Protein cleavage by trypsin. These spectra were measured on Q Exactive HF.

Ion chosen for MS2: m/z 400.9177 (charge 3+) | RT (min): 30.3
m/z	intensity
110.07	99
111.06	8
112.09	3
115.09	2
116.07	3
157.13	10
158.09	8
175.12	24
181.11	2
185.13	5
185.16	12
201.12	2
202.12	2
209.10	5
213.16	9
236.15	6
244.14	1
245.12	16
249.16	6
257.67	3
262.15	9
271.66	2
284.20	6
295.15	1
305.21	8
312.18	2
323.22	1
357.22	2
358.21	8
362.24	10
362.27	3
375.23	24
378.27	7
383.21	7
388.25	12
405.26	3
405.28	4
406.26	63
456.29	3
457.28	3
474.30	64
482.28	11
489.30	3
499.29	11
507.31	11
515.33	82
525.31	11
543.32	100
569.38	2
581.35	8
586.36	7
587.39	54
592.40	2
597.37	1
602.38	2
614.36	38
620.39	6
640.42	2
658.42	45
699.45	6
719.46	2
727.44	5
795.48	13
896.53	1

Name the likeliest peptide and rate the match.
[TMTpro]-TTIVVAHR (0.90); [TMTpro]-TTLVVAHR (0.10)
Mass alone cannot separate the I and L versions.

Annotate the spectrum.
mz,ion
110.07,H immonium
406.26,b1
175.12,y1
795.48,y7
507.31,b2
482.28,y4
305.21,whole tag
158.09,y1-17
581.35,y5
378.27,a1
383.21,y3
620.39,b3
489.30,b2-18
112.09,R-17 immonium
719.46,b4
592.40,a3
602.38,b3-18
312.18,y2
295.15,y2-17
Apparently also in the isolation window: [TMTpro]-THAIVISR, 3+, precursor 400.92. Ions: y2 262.15, y3 375.23, y4 474.30, b2 543.32, y5 587.39, b3 614.36, y6 658.42, b4 727.44